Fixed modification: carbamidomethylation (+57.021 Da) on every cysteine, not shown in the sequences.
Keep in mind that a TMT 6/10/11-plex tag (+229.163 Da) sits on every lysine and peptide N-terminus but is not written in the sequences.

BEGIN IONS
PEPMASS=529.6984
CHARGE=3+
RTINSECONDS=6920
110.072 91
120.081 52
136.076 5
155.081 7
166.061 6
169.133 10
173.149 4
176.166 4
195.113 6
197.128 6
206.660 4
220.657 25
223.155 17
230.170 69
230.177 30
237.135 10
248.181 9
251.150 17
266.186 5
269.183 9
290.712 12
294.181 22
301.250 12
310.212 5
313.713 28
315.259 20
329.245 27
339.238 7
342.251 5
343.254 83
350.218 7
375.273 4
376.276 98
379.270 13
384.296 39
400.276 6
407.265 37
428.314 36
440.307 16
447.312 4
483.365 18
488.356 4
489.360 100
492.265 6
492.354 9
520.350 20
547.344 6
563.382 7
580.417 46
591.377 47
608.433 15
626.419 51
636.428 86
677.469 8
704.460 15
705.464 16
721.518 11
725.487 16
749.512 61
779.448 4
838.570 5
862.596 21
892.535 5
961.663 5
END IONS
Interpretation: LPPVLLVHLK (prob. 99%)
Elemental formula: C72[13C]8H137N15[15N]2O15
Monoisotopic mass: 1586.0689 Da
Explained intensity: 64%
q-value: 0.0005
Species: Homo sapiens
Neutral mass: 1586.073 Da
Order not fixed by the main ion series: P3-V4
Labelled peaks:
mz,ion
110.072,immonium H
169.133,internal PV-CO
195.113,internal PP
197.128,internal PV
223.155,internal HL-CO
230.170,whole tag
237.135,internal VH
251.150,internal HL
294.181,internal PPV
310.212,internal PVL
313.713,y3²⁺
315.259,a1
343.254,b1
350.218,internal LVH
376.276,y1
407.265,internal PPVL
440.307,b2
489.360,y2
520.350,internal PPVLL
608.433,a4
626.419,y3
636.428,b4
721.518,a5
725.487,y4
749.512,b5
838.570,y5
862.596,b6
961.663,b7

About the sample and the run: The sample under study is from Homo sapiens. Conditions of this sample: run type: fraction series; material: cells; fraction: 8. The proteins were cleaved with trypsin. Mass spectrometer: Q Exactive HF. Fragmentation method: HCD.